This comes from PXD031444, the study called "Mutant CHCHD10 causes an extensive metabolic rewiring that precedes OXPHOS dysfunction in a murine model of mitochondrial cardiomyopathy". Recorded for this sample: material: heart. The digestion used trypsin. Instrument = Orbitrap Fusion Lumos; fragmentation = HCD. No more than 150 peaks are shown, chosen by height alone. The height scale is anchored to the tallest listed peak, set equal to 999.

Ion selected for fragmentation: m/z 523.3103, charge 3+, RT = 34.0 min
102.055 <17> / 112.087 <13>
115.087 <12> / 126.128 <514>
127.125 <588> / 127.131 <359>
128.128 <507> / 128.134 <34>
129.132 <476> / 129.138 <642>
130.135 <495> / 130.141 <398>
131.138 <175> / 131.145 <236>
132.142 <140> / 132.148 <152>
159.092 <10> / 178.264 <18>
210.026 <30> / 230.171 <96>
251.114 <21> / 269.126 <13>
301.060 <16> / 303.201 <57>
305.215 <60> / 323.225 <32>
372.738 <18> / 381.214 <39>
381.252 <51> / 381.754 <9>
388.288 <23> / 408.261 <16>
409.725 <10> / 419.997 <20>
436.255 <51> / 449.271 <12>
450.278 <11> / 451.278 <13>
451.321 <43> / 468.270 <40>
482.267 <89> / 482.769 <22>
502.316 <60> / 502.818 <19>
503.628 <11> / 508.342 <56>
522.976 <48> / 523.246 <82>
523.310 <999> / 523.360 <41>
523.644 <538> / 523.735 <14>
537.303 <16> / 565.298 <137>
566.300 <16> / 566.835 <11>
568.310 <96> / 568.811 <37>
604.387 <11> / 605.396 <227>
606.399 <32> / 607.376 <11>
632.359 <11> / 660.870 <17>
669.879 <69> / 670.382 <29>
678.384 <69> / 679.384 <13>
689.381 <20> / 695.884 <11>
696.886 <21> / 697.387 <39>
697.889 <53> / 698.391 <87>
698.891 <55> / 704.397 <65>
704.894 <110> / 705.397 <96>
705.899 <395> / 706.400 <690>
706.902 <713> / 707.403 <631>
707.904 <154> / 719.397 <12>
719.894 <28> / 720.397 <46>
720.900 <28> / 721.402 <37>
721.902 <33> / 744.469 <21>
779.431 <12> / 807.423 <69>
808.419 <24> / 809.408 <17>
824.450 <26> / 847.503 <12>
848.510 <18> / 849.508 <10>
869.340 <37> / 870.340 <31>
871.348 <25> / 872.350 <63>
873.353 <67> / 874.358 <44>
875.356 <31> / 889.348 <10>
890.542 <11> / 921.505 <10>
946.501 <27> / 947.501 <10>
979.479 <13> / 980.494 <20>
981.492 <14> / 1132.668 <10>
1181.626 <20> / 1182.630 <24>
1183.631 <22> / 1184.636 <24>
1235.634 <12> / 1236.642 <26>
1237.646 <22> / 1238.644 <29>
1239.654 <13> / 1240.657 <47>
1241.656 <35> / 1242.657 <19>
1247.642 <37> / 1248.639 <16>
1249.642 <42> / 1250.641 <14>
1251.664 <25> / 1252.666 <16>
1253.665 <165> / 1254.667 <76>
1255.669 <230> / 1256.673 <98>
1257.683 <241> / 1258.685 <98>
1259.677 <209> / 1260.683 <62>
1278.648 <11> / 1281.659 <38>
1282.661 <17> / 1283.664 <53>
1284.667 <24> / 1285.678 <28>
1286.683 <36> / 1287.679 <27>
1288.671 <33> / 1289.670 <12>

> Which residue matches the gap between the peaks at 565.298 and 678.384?
The match is leucine or isoleucine (L/I): gap 113.086, residue mass 113.084.

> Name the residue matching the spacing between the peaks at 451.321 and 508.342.
The gap comes to 57.021. The residue that fits is glycine (G), residue mass 57.021.

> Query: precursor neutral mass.
It is 1566.909 Da, since (m/z − 1.00728) × 3 gives that value.

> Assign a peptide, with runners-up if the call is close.
(tmtpro)-MELERPGK(tmtpro)
Reliability: 99%

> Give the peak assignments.
- prec(3+), 523.310
- reporter ion, 129.138
- reporter ion, 127.125
- prec(3+)+i, 523.644
- reporter ion, 126.128
- reporter ion, 128.128
- reporter ion, 130.135
- reporter ion, 129.132
- reporter ion, 130.141
- reporter ion, 127.131
- reporter ion, 131.145
- y3, 605.396
- reporter ion, 131.138
- reporter ion, 132.148
- reporter ion, 132.142
- b2, 565.298
- b5(2+), 482.267
- b4, 807.423
- b3, 678.384
- tag ion, 305.215
- y6(2+), 502.316
- y3(2+), 303.201
- y2, 508.342
- b1, 436.255
- y4(2+), 381.252
- y1, 451.321
- reporter ion, 128.134
- y3+i, 606.399
- b5-17, 946.501
- b4+i, 808.419
- b5(2+)+i, 482.769
- y4-17, 744.469
- y6(2+)+i, 502.818
- y4-17(2+), 372.738
- E immonium, 102.055
- b2+i, 566.300
- a1, 408.261
- a2, 537.303
- b3+i, 679.384
- R-17 immonium, 112.087
- a4, 779.431
- y7(2+), 566.835
- y5, 890.542
- y7, 1132.668
- b5-17+i, 947.501
- y4(2+)+i, 381.754

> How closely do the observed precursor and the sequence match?
Using the theoretical m/z of 523.3089, one obtains an error of +2.7 ppm.

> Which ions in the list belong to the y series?
y1, y2, y3, y4, y5, y6 and y7.

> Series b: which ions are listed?
b1, b2, b3, b4 and b5.

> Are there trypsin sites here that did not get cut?
No missed cleavages.